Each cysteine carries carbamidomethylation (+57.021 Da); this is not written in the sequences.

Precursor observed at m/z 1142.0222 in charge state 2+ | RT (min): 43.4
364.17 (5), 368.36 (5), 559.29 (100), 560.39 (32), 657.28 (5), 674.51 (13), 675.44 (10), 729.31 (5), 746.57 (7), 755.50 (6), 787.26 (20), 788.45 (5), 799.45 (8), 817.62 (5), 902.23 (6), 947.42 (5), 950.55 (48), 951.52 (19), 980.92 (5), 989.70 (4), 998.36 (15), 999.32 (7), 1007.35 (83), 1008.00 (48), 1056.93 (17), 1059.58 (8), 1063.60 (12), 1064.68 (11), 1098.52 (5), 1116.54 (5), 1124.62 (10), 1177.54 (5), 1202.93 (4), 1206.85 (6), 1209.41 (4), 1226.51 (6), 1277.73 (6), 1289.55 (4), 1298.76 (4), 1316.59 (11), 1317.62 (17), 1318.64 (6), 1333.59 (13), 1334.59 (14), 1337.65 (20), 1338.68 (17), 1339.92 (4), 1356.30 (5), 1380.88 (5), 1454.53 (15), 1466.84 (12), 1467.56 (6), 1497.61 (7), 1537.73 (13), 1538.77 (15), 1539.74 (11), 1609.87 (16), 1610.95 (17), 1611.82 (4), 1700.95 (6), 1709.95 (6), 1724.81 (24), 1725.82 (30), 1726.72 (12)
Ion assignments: y(5) 559.29; y(17) 2+ 1007.35; y(8) 950.55; y(5) M+1 560.39; b(15) M+1 1725.82; b(15) 1724.81; y(7) 787.26; y(11) 1337.65; y(8) M+1 951.52; y(18) 2+ 1056.93; y(11) M+1 1338.68; b(14) M+1 1610.95; b(14) 1609.87; y(13) M+1 1538.77; b(12) 1333.59; y(6) 674.51; y(13) 1537.73; y(9) 1063.60; y(12) 1466.84; b(12)-NH3 1316.59; b(8)-H2O 799.45; b(7) 746.57; y(14) 1700.95; y(10) 1177.54; b(7)-NH3 729.31; y(7) M+1 788.45; b(4) 368.36; y(6)-NH3 657.28; b(8) 817.62
Best hit: GNVPNTYAECNIYLDPESAR - confident
Elemental formula: C97H147N27O35S; Intensity explained: 66%; Protein's organism: Acanthamoeba castellanii; Neutral mass: 2282.030 Da

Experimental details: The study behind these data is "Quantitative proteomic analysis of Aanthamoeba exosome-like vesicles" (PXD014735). This one is from Acanthamoeba castellanii. The sample: strain: ATCC 30010; material: extracellular vesicles from culture supernatant; medium: PYG medium (proteose peptone yeast extract glucose); extract: exosome-like vesicle protein, trypsin digest, desalted. Digestion: trypsin. MS instrument: LTQ Orbitrap | fragmentation: CID. Fragments were measured at unit resolution, so match them within 0.5 m/z.